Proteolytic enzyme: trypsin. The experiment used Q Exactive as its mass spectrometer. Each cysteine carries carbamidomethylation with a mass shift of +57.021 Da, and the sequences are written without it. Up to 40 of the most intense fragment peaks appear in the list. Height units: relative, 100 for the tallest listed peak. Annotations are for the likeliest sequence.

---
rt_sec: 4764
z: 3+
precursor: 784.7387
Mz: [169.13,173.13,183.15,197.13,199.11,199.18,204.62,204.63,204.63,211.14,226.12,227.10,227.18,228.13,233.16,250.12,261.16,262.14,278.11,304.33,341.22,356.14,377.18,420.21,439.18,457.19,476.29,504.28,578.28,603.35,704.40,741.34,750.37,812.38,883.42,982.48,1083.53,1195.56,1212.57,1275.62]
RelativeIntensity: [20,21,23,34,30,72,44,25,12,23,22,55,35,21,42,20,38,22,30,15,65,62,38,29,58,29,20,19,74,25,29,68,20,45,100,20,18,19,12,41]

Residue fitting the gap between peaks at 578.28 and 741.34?
Subtraction gives 163.06, which matches the residue mass of tyrosine (Y) (163.06).

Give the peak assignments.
{"y2": 262.14, "y4": 420.21, "y6": 578.28, "y7": 741.34, "y8": 812.38, "y9": 883.42, "y10": 982.48, "y11": 1083.53, "y12": 1212.57, "b2": 227.18, "b3": 341.22, "b4": 504.28, "b5": 603.35, "b6": 704.40, "y12-NH3": 1195.56, "a2": 199.18, "a4": 476.29, "PL-CO internal": 183.15, "TP internal": 199.11, "PL internal": 211.14, "PE internal": 227.10, "IN internal": 228.13, "NY-CO internal": 250.12, "NY internal": 278.11, "PEE internal": 356.14, "NYV internal": 377.18, "PEET internal": 457.19}

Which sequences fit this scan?
- IINYVTPLPEETVAAYGTSADK (confident)

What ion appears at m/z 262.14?
What appears at m/z 262.14 is y2, namely the last 2 residues (DK), charge 1+.